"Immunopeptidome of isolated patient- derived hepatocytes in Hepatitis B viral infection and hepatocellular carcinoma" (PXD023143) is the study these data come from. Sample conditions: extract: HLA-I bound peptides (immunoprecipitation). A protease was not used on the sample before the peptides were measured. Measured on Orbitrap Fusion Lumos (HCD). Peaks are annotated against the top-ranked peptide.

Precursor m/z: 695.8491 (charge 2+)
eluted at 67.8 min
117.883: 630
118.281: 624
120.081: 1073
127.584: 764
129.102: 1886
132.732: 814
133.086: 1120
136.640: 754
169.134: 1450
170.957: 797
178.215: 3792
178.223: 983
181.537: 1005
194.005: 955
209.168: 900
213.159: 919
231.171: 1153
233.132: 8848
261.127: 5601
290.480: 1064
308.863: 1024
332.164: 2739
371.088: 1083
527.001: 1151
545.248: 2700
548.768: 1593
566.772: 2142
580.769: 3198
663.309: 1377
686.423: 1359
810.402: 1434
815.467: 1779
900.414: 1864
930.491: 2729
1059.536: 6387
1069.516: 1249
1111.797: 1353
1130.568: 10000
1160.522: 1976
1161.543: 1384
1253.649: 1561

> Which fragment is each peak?
231.171 y2 +VL, 686.423 y6, 815.467 y7 +E, 930.491 y8 +D, 1059.536 y9 +E, 1130.568 y10 +A, 261.127 b2 +M(+15.99)L, 332.164 b3 +A, 545.248 b9^2, 1160.522 b10 +A, 580.769 b10^2, 213.159 y2-H2O, 233.132 a2

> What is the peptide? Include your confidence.
M(+15.99)LAEDELRDAVL
Est. probability: 99%

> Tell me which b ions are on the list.
b2, b3, b9 and b10.

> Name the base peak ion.
That peak, m/z 1130.568, is y10: the last 10 residues (AEDELRDAVL), charge 1+.

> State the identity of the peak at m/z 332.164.
Ion b3 is the peak at m/z 332.164: the first 3 residues (MLA), charge 1+.

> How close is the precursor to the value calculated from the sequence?
The computed m/z is 695.8478; the error is therefore +1.9 ppm.